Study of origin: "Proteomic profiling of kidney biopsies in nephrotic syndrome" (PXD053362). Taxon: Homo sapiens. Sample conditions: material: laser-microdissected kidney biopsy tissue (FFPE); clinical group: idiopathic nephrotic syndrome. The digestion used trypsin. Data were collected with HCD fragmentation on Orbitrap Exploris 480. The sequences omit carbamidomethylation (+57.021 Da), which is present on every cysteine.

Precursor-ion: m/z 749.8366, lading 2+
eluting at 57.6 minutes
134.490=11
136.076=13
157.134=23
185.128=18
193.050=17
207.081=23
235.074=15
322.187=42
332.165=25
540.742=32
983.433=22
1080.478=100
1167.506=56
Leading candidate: ALM(ox)SPGSCLEDFR (0.90)
Mods: oxidation on M3 | Elemental formula: C62H99N17O22S2 | Monoisotopic mass: 1497.6592 Da | Error: -0.4 ppm | Matched intensity: 90% | Bond coverage: 5 of 12 | Species: Homo sapiens | Residues the ladder does not order: A1-L2, G6-D11, F12-R13
Identified fragments: [(1080.478, "y(9)"), (1167.506, "y(10)"), (322.187, "y(2)"), (540.742, "y(9)²⁺"), (332.165, "b(3)"), (207.081, "int. M(ox)S-CO"), (157.134, "a(2)"), (983.433, "y(8)"), (185.128, "b(2)"), (235.074, "int. M(ox)S")]